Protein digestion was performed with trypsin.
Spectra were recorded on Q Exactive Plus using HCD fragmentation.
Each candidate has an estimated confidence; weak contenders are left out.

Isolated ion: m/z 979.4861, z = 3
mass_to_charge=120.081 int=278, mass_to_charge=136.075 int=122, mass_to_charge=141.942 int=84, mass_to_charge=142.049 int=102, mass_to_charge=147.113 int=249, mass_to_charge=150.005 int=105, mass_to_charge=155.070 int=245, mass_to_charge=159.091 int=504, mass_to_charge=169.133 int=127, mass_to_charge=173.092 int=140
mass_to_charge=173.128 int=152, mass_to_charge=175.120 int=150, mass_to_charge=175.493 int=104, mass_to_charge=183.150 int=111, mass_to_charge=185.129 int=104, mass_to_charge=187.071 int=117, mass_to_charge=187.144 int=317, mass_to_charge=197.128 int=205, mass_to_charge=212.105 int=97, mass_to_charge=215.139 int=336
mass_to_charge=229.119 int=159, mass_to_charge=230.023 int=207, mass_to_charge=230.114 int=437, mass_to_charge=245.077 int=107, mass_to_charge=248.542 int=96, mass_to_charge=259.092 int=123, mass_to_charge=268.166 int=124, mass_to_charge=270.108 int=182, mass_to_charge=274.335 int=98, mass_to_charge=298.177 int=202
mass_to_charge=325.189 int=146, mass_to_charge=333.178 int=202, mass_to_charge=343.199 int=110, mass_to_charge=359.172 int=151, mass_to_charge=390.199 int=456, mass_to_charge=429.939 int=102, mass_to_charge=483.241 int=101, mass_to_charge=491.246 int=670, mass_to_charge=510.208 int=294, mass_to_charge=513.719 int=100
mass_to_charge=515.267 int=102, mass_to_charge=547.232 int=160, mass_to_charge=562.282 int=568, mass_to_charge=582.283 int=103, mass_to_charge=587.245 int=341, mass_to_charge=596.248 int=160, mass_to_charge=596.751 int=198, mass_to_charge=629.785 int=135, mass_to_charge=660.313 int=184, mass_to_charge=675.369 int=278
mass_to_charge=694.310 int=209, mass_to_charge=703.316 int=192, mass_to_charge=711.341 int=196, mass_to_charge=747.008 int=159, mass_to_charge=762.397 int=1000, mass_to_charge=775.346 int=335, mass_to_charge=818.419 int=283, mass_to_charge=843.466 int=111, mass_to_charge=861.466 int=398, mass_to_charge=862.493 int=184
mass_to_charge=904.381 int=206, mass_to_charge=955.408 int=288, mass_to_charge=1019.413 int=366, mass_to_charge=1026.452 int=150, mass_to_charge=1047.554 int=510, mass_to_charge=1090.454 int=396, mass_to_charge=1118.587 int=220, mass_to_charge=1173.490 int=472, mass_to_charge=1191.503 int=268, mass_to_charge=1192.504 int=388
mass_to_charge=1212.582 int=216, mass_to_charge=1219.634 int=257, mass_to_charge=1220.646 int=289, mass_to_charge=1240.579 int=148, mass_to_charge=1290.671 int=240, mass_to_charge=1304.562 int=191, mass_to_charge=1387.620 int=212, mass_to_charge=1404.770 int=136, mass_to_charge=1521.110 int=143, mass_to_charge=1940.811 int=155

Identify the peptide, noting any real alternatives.
RM[+15.9949]QDLDEDATLTQLATAWVSLATGGEK [near certain, 99%]

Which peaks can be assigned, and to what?
147.113  y1
159.091  imm(W)
173.092  AT internal
185.129  LA internal
187.071  DA internal
187.144  TL-CO internal
197.128  TL-H2O internal
212.105  TQ-H2O internal
215.139  TL internal
229.119  DL internal
230.114  TQ internal
245.077  DE internal
325.189  LTQ-H2O internal
333.178  y3
343.199  LTQ internal
359.172  TAW internal
390.199  y4
491.246  y5
510.208  b8^2
515.267  y10-H2O^2
547.232  b4
562.282  y6
587.245  b10-H2O^2
596.248  b10^2
596.751  b10^2 iso1
660.313  b5
675.369  y7
694.310  b12-H2O^2
703.316  b12^2
711.341  b6-CH4SO
762.397  y8
775.346  b6
843.466  y9-H2O
861.466  y9
904.381  b7
955.408  b8-CH4SO
1019.413  b8
1026.452  b9-CH4SO
1047.554  y10
1090.454  b9
1118.587  y11
1173.490  b10-H2O
1191.503  b10
1192.504  b10 iso1
1219.634  y12
1220.646  y12 iso1
1240.579  b11-CH4SO
1290.671  y13
1304.562  b11
1387.620  b12-H2O